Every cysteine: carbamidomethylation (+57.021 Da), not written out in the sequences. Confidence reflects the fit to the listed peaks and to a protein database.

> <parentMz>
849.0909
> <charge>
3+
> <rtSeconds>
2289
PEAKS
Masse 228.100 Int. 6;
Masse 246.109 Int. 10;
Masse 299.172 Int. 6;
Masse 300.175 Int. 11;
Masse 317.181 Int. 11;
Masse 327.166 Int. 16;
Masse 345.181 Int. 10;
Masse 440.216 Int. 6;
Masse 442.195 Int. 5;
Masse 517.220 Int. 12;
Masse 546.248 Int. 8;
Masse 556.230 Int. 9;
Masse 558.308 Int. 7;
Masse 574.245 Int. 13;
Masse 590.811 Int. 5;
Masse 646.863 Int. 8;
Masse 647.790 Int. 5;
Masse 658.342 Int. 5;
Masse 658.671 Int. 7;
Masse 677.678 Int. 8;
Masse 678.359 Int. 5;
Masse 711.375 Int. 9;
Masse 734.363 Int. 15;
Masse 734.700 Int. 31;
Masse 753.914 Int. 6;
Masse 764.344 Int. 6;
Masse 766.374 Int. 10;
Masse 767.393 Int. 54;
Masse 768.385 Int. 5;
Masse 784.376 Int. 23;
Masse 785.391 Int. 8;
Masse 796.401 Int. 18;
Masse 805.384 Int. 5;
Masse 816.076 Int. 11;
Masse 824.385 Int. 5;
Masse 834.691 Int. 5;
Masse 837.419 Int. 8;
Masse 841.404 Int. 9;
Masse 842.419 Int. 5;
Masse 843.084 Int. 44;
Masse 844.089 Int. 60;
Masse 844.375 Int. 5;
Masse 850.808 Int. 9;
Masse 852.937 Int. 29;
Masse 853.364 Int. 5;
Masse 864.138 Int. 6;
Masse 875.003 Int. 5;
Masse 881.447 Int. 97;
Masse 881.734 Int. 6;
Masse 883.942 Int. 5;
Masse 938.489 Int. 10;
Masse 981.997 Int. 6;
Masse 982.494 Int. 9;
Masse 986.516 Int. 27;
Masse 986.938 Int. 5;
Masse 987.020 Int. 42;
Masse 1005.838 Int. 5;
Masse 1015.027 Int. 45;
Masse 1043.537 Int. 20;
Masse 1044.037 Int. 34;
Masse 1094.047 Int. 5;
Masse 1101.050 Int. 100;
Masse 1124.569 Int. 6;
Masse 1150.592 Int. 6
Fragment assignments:
- 646.863: y11²⁺
- 711.375: y12²⁺ +E
- 852.937: y15²⁺ +PGE
- 881.447: y16²⁺ +G
- 986.516: y18²⁺ +PI
- 1015.027: y19²⁺ +G
- 1043.537: y20²⁺ +G
- 1101.050: y21²⁺ +N(deam)
- 1150.592: y22²⁺ +V
- 796.401: y23³⁺ +S
- 246.109: b3 +TGS
- 345.181: b4 +V
- 517.220: b6 +N(deam)G
- 574.245: b7 +G
- 784.376: b9 +PI
- 841.404: b10 +G
- 558.308: y5-NH3
- 767.393: y13-NH3²⁺
- 228.100: b3-H2O
- 327.166: b4-H2O
- 442.195: b5-H2O
- 556.230: b7-H2O
- 766.374: b9-H2O
- 824.385: b10-NH3
- 317.181: a4
- 546.248: a7
- 843.084: prec-H2O³⁺
- 987.020: y18²⁺ 13C
- 1044.037: y20²⁺ 13C
Ranked matches:
1. TGSVN(deam)GGPIGPGEELYEGVRPGVFR | very likely
PTMs: deamidation on N5
Backbone bonds with an ion: 10 of 24
Order not fixed by the main ion series: T1-G2, P8-I9, P11-E13, L15-R25

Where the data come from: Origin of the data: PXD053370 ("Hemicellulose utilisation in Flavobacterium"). Sample origin: Flavobacterium sp. F52. Experimental condition: strain: DSM2064 (UW101); material: whole cells; medium: minimal A medium with xyloglucan. Enzyme used for proteolysis: trypsin. MS used: Orbitrap Fusion.